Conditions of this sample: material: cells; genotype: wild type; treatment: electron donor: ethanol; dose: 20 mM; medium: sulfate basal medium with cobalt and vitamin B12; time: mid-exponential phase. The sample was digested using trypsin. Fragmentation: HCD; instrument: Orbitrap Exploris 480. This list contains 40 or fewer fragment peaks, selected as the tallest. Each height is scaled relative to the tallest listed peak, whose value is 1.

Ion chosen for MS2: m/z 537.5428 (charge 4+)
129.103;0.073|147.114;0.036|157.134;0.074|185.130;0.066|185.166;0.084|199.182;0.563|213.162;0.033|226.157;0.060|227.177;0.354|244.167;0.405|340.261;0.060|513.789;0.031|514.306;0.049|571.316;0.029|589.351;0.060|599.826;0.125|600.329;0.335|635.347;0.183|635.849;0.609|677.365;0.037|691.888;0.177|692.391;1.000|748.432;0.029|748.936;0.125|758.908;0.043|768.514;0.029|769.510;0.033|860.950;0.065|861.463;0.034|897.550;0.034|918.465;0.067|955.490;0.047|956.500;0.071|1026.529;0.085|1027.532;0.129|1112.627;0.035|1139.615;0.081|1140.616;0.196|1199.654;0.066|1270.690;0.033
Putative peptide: IVVDGFDLDDKSVDINKVR 60%; something unlisted 40%
Marked peaks: 185.166 is a2; 213.162 is b2; 635.849 is y11-H2O(2+); 692.391 is y12-H2O(2+); 758.908 is y13(2+); 860.950 is y15(2+); 918.465 is y16(2+); 1270.690 is y11-H2O